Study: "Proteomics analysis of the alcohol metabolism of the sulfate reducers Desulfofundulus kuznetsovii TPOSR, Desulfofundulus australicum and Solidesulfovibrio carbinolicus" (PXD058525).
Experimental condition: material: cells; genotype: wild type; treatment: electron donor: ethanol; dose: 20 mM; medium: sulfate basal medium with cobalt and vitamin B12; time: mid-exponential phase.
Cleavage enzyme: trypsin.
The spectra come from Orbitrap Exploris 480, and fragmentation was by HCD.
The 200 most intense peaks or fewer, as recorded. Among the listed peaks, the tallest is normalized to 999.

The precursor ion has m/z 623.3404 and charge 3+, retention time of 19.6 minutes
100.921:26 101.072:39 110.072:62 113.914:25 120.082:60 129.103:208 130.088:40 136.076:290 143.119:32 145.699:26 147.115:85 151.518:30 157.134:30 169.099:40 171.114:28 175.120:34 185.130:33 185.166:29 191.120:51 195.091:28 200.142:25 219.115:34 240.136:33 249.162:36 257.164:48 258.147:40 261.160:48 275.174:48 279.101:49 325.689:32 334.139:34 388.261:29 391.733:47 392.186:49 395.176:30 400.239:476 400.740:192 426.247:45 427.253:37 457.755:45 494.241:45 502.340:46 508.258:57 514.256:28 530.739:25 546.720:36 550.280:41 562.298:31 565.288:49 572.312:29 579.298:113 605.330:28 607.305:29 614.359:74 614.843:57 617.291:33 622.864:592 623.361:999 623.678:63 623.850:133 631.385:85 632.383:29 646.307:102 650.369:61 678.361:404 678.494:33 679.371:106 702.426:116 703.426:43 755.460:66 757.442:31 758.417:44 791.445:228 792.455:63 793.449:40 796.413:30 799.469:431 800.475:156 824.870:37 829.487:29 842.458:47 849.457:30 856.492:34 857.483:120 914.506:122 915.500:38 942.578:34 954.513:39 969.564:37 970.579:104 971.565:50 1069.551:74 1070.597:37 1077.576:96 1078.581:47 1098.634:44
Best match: LAGHEAVIYDPAEKLGGK
Confidence: confident, 99%
Other possibilities: n/a
Intensity explained: 51%
Backbone bonds with an ion: 12 of 17
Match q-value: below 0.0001
From protein: Pyridine nucleotide-disulfide oxidoreductase (C3Y92_19830, A0A4P6HQF6)
Position in protein: 421-438
Measured neutral mass: 1866.999 Da
Stretches of unproven order: L1-A2, G3-E5, K14-L15
Assignments:
110.072 immonium H
129.103 y1-H2O
130.088 y1-NH3
136.076 immonium Y
143.119 internal-AV-CO
147.115 y1
157.134 a2
169.099 internal-PA
171.114 internal-AV
185.130 b2
195.091 internal-GH
240.136 internal-EK-H2O
258.147 internal-EK
261.160 y3
279.101 internal-YD
391.733 y8-NH3^2+
392.186 internal-IYD
400.239 y8^2+
400.740 y8^2+ isotope
457.755 y9^2+
502.340 y5
508.258 b5
579.298 b6
614.359 y6-NH3
631.385 y6
632.383 y6 isotope
650.369 a7
678.361 b7
702.426 y7
703.426 y7 isotope
791.445 b8
792.455 b8 isotope
799.469 y8
800.475 y8 isotope
842.458 y16^2+
914.506 y9
954.513 b9
1069.551 b10
1077.576 y10
1078.581 y10 isotope